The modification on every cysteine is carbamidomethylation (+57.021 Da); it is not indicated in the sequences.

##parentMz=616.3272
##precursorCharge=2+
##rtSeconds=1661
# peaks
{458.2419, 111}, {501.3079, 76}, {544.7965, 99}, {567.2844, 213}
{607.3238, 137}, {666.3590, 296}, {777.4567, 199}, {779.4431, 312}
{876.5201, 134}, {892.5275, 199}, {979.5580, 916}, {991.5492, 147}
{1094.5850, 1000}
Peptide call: HDSLLVFSTGR
P(correct): 0.99
Alternative assignments: none close
PTMs: none
Chemical formula: C54H86N16O17
Monoisotopic mass: 1230.6357 Da
Bonds covered: 6 of 10
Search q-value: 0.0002
Stretches of unproven order: F7-R11
Peak annotations: {"567.2844": "y5", "607.3238": "precursor-H2O(2+)", "666.3590": "y6", "779.4431": "y7", "892.5275": "y8", "979.5580": "y9", "1094.5850": "y10"}
Likely co-fragmented peptide: GSPDVYLSGPIK (2+), giving y5 501.3079, y7 777.4567, y8 876.5201, y9 991.5492

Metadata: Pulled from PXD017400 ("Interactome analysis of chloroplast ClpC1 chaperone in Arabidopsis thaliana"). The sample was prepared from Arabidopsis thaliana. The sample: material: rosette leaf, StrepTactin affinity eluate. The protein sample was treated with trypsin for digestion. Acquisition instrument: Q Exactive.